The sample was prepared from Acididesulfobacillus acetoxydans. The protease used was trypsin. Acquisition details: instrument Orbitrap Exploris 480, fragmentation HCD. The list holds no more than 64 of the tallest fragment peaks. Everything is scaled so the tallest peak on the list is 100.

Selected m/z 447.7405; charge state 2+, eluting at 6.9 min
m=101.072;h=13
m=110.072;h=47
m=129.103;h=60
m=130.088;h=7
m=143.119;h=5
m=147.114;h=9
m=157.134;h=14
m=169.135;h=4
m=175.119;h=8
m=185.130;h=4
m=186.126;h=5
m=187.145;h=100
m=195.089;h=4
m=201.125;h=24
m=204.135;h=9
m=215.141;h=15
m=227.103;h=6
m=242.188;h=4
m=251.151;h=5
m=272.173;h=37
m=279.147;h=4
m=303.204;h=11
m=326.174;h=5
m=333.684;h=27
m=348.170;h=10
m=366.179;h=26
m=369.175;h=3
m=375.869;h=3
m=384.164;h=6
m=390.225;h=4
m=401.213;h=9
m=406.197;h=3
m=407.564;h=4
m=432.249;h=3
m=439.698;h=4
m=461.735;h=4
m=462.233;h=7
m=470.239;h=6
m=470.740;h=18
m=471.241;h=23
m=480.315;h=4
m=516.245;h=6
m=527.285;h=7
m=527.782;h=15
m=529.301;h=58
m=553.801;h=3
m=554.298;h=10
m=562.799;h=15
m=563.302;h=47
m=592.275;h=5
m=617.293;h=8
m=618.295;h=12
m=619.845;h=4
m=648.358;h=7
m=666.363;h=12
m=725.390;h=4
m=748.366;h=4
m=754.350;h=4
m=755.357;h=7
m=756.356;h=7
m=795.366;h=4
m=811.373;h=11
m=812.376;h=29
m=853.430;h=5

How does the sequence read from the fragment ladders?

The neutral mass is 893.466 Da for the 2+ precursor at m/z 447.7405.

Reading the y ions from the C-terminus, with water plus a proton (19.018) as the start:
y1 147.114: +128.096 = K
y2 204.135: +57.021 = G
y3 303.204: +99.069 = V
y4 432.249: +129.045 = E
y5 529.301: +97.052 = P
y6 666.363: +137.062 = H
The whole peptide (MH+) lies 228.11 above the last y ion, matching a mass that would fit D + L/I, or E + V, or M + P

b fragments, read from the N-terminus, starting with one proton (1.007):
b 366.179: +365.172 = residues not identified by this step
b 592.275: +226.096 = a mass that would fit E + P
b 748.366: +156.091 = a mass that would fit R, or G + V
Step from the final b ion to the whole peptide (MH+ - H2O): 128.10 = K

Combined: [228.11]HPEVGK. These steps give only the mass of each gap.

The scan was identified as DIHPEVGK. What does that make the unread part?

The gap of 228.11 is DI, calculated 228.111.
Total: 893.461 Da calculated, 893.466 Da from the precursor.

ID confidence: 99%
Peak annotations: 129.103 (y1-H2O); 529.301 (y5); 110.072 (Imm-H); 333.684 (y6++); 366.179 (b3); 201.125 (a2); 666.363 (y6); 303.204 (y3); 348.170 (b3-H2O); 204.135 (y2); 147.114 (y1); 130.088 (y1-NH3); 326.174 (internal PEV); 592.275 (b5); 186.126 (y2-H2O); 390.225 (y7++); 748.366 (b7); 432.249 (y4)
Probably mixed in: TLALKGHTDEPR/3 at m/z 446.58, with 175.119 (y1); 215.141 (b2); 272.173 (y2); 401.213 (y3); 516.245 (y4); 617.293 (y5); 754.350 (y6); 811.373 (y7)